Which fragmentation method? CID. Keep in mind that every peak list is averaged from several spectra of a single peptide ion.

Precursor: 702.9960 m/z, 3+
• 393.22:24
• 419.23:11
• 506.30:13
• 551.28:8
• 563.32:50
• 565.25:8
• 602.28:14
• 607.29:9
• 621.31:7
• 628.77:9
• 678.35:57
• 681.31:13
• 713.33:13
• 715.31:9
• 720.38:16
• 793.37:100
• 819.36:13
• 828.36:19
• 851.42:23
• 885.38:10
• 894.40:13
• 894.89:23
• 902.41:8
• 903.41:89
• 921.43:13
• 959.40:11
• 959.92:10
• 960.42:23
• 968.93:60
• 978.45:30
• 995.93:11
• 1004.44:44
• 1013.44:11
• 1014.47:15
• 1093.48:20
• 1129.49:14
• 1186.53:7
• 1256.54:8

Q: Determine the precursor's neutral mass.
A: 2105.966 Da, obtained as 3 × (m/z − 1.00728).

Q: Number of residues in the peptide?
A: It contains 19 residues.

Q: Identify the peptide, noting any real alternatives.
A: VAMPAHLMYDGQDDGLFAR
P(correct): 0.99

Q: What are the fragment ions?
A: {"793.37": "y7", "903.41": "y16 2+", "968.93": "y17 2+", "678.35": "y6", "563.32": "y5", "1004.44": "y18 2+", "978.45": "y9", "393.22": "y3", "851.42": "b8", "894.89": "y16-NH3 2+", "1093.48": "y10", "720.38": "b7", "1014.47": "b9", "1129.49": "b10", "894.40": "y16-H2O 2+", "921.43": "y8", "713.33": "internal PAHLMY", "819.36": "y14 2+", "506.30": "y4", "419.23": "internal PAHL", "995.93": "y18-NH3 2+", "959.92": "y17-H2O 2+", "628.77": "y11 2+", "715.31": "b13 2+", "607.29": "b6", "1256.54": "y11", "565.25": "b10 2+", "1186.53": "b11"}

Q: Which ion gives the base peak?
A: m/z 793.37: y7, the last 7 residues (DDGLFAR), charge 1+.